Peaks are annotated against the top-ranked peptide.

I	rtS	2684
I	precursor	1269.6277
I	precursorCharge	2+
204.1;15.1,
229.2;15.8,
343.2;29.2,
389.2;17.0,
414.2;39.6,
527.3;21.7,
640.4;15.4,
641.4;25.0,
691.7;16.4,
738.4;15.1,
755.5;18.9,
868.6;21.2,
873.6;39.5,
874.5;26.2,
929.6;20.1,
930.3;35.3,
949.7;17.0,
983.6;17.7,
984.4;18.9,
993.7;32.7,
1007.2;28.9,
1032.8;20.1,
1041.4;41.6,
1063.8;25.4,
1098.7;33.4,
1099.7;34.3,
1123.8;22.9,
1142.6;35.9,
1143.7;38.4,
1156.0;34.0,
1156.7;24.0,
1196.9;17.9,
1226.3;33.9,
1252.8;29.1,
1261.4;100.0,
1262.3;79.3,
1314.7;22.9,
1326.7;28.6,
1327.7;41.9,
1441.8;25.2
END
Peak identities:
y3+ +LEK	389.2
y7+	873.6
y10+ +PGD	1142.6
y12+ +PS	1326.7
y17++	949.7
y20++ +ALN	1098.7
y21++ +N	1156.0
b2+ +VE	229.2
b3+ +N	343.2
b4+ +A	414.2
b5+ +L	527.3
b6+ +N	641.4
b7+ +N	755.5
b8+ +L	868.6
b9+ +D	983.6
b22++	1196.9
b7-NH3+	738.4
y7+ isotope	874.5
Suggested sequence: VENALNNLDDNPSPGDRQSLLEK (secure)
PTMs: none
Theoretical neutral mass: 2537.2358 Da
Explained intensity: 39%
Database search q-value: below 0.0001
Taxon: Mus musculus

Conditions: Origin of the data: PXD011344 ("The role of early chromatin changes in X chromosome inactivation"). Sample from Mus musculus. Experimental condition: strain: TX1072 female embryonic stem cell line or derived clone; material: embryonic stem cell nuclear extract; extract: anti-FLAG immunoprecipitation, on-bead digest. enzyme=trypsin. The instrument was Orbitrap Fusion, and the fragmentation method was HCD. The fragment scans are low resolution (about ±0.5 m/z).